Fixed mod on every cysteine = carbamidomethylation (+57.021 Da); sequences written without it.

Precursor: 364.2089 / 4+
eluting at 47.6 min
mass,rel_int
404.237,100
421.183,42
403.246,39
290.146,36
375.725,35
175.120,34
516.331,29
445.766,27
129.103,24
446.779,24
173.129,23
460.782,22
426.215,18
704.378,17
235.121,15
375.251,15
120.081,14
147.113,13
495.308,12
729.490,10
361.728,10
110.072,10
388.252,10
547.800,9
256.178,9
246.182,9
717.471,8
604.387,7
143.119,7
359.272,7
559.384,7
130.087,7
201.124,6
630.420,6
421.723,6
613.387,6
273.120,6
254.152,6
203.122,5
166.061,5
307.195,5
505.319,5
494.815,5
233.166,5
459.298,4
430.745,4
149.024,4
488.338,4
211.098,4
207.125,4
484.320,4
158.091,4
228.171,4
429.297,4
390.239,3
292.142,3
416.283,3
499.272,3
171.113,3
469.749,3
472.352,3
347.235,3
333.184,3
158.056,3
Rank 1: RVFIPHGLIMDR - 99%
Residues the ladder does not order: R1-V2
Peak annotations: 175.120 y1, 290.146 y2, 211.098 y3++, 704.378 y6, 469.749 y8++, 256.178 b2, 403.246 b3, 516.331 b4, 613.387 b5, 307.195 b5++, 375.725 b6++, 404.237 b7++, 460.782 b8++, 158.091 y1-NH3, 273.120 y2-NH3, 375.251 a3, 488.338 a4, 143.119 int. GL-CO, 171.113 int. GL, 207.125 int. PH-CO, 235.121 int. PH, 292.142 int. PHG, 110.072 Imm-H, 120.081 Imm-F

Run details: The material is from Homo sapiens. Peptides were fragmented with HCD.